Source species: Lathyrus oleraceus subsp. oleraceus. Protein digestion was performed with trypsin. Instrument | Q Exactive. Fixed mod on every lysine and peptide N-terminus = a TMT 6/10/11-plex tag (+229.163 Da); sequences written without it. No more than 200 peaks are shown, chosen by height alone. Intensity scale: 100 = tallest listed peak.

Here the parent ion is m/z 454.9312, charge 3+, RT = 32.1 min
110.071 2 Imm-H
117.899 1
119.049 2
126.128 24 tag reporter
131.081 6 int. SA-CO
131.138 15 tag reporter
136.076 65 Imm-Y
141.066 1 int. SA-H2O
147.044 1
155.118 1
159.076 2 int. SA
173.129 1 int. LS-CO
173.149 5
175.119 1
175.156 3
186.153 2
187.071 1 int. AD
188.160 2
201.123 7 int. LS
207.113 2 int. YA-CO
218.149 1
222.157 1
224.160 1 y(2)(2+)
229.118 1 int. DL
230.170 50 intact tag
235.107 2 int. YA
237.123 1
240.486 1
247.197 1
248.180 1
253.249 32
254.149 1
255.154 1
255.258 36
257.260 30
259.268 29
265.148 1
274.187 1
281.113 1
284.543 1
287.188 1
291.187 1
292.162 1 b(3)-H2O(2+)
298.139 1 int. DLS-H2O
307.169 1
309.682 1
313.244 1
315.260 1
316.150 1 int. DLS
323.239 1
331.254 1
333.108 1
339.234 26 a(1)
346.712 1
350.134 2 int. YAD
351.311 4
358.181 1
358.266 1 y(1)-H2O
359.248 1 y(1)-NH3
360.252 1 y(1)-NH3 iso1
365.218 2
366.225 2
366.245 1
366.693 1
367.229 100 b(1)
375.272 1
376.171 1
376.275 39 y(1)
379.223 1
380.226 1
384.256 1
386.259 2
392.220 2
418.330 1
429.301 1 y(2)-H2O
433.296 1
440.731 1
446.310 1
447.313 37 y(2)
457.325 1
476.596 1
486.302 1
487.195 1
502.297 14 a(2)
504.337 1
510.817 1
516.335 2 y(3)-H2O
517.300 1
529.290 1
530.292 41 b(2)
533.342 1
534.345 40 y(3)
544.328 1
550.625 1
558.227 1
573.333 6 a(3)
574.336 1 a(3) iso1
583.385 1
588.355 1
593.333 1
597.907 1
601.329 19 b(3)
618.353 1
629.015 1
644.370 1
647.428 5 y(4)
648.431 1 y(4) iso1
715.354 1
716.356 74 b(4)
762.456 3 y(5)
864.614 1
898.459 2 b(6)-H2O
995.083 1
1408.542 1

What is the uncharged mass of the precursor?
1361.772 Da, which is the difference m/z − 1.00728 multiplied by 3.

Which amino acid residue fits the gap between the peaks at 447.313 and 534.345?
The residue matching the gap of 87.032 is serine (S), residue mass 87.032.

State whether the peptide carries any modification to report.
No modification to report.

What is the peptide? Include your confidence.
HYADLSAK
Conf.: very strong
Other possibilities: nothing close

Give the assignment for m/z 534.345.
m/z 534.345 is labelled y(3), which refers to the last 3 residues (SAK), charge 1+.

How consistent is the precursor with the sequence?
+0.6 ppm, based on a calculated m/z of 454.9309.

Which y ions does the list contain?
y1, y2, y3, y4 and y5.

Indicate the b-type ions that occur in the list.
b1, b2, b3 and b4.